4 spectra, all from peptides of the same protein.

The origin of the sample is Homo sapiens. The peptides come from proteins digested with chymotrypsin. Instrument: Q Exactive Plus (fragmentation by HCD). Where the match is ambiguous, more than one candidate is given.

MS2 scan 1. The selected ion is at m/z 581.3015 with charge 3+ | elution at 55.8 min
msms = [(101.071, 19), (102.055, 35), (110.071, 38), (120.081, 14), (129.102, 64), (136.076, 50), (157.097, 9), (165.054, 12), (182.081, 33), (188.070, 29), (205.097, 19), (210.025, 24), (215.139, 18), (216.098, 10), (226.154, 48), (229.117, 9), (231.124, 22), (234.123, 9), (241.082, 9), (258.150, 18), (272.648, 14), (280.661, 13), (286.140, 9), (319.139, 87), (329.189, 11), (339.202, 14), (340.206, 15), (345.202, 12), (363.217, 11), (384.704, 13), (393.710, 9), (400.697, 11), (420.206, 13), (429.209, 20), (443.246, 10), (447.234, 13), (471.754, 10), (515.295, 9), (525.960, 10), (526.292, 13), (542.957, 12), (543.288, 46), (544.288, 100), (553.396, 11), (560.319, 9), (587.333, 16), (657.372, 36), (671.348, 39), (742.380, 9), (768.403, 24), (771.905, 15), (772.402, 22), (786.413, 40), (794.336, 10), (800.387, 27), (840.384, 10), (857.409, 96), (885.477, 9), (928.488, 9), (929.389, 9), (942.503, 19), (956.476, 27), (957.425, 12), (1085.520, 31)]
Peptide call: DTRGLQEGVELPKHY
Chance of being right: 99%
Fragment annotation:
y1	182.081
y2	319.139
y3	447.234
y4	544.288
y4(2+)	272.648
y5	657.372
y5(2+)	329.189
y6	786.413
y6(2+)	393.710
y7	885.477
y7(2+)	443.246
y8	942.503
y8(2+)	471.754
y14(3+)	542.957
b5	543.288
b6	671.348
b7	800.387
b7(2+)	400.697
b8	857.409
b8(2+)	429.209
b9	956.476
b10	1085.520
y6-H2O	768.403
y6-H2O(2+)	384.704
b8-NH3	840.384
b8-H2O(2+)	420.206
b14-H2O(2+)	771.905
b14-NH3(2+)	772.402
a5	515.295
a9	928.488
int. GV-CO	129.102
int. GV	157.097
int. PK	226.154
int. VE	229.117
int. EGV	286.140
Q immonium	101.071
E immonium	102.055
H immonium	110.071
Y immonium	136.076

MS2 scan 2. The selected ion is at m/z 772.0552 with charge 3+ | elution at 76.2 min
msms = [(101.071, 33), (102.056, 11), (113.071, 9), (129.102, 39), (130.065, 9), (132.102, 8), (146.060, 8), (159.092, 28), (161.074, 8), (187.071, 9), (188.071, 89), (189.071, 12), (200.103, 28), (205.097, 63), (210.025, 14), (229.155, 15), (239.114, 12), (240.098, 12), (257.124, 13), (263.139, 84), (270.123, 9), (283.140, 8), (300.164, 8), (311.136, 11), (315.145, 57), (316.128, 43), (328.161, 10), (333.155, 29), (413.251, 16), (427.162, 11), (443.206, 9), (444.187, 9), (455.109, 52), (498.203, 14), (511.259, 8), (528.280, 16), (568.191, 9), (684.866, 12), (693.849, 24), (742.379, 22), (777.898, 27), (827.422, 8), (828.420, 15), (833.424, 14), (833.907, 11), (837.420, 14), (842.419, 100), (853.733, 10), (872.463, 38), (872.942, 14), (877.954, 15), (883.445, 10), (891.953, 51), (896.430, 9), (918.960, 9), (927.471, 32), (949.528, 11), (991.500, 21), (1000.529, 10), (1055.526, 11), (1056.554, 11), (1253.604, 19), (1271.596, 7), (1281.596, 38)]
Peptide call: GNKIDLSEQRQVDAEVAQQW
Chance of being right: 99%
Fragment annotation:
y1	205.097
y2	333.155
b3	300.164
b4	413.251
b5	528.280
b12(2+)	684.866
b13(2+)	742.379
b14(2+)	777.898
b15(2+)	842.419
b16(2+)	891.953
b17(2+)	927.471
b18(2+)	991.500
b19(2+)	1055.526
y2-H2O	315.145
y2-NH3	316.128
y3-H2O	443.206
y3-NH3	444.187
b3-NH3	283.140
b15-NH3(2+)	833.907
b16-NH3(2+)	883.445
b17-NH3(2+)	918.960
int. AQQ	328.161
Q immonium	101.071
E immonium	102.056
W immonium	159.092

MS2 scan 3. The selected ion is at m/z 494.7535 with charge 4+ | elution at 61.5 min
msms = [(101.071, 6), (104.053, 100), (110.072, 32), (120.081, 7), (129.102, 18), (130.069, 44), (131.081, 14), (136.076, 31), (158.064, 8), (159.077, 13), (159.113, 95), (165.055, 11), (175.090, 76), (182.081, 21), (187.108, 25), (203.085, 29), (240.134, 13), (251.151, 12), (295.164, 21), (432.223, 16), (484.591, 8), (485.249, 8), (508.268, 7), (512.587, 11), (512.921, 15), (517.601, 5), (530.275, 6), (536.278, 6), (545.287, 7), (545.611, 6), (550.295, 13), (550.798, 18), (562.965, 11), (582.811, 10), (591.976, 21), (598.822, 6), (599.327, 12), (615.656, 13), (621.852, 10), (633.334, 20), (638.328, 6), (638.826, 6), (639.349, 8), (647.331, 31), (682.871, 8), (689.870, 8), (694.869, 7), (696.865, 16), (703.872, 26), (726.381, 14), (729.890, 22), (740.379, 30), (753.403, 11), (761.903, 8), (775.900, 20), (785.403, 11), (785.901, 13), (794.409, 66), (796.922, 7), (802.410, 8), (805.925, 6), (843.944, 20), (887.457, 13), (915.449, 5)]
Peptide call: MASVETDRGVKEQLHLY
Chance of being right: 99%
Fragment annotation:
y1	182.081
y2	295.164
y3	432.223
y6	802.410
y10(2+)	621.852
y12(2+)	729.890
y13(2+)	794.409
y14(2+)	843.944
y14(3+)	562.965
y15(2+)	887.457
y15(3+)	591.976
y16(3+)	615.656
b2	203.085
y13-H2O(2+)	785.403
y13-NH3(2+)	785.901
a2	175.090
int. AS-CO	131.081
int. AS	159.077
int. SV-CO	159.113
int. SV	187.108
int. LH	251.151
Q immonium	101.071
M immonium	104.053
H immonium	110.072
Y immonium	136.076

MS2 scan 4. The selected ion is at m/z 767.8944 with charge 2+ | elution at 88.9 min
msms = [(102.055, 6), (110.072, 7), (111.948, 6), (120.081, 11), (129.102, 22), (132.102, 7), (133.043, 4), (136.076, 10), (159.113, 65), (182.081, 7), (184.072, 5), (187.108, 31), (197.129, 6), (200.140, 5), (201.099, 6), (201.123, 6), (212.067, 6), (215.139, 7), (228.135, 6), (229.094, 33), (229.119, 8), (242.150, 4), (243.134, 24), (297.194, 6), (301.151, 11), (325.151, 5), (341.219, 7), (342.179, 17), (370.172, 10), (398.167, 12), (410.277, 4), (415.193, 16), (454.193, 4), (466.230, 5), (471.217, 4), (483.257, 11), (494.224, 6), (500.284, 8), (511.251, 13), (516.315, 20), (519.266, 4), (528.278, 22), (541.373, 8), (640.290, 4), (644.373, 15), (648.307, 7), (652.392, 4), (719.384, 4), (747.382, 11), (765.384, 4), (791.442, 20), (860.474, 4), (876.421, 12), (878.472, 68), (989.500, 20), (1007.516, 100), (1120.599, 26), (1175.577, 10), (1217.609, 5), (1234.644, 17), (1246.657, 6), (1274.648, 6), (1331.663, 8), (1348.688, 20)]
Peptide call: SVNNLESFQRVEL
Chance of being right: 99%
Fragment annotation:
y1	132.102
y4	516.315
y5	644.373
y6	791.442
y7	878.472
y8	1007.516
y9	1120.599
y10	1234.644
y11	1348.688
b2	187.108
b3	301.151
b4	415.193
b5	528.278
b10	1175.577
b11	1274.648
y2-H2O	243.134
y8-H2O	989.500
y10-NH3	1217.609
y11-NH3	1331.663
b4-NH3	398.167
b5-NH3	511.251
b6-NH3	640.290
a2	159.113
a5	500.284
a11	1246.657
int. NL-CO	200.140
int. NN-CO	201.099
int. VE-CO	201.123
int. NL	228.135
int. NN	229.094
int. VE	229.119
int. NNL	342.179
int. NNLE	471.217
int. SFQR	519.266
E immonium	102.055
F immonium	120.081

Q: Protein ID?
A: NF-kappa-B inhibitor-interacting Ras-like protein 1 (NKIRAS1, Q9NYS0).

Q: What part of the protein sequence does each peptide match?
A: MASVETDRGVKEQLHLY (44-60), DTRGLQEGVELPKHY (61-75), SVNNLESFQRVEL (87-99), GNKIDLSEQRQVDAEVAQQW (119-138).

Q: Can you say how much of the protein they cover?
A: 65 of 192 residues covered (34%).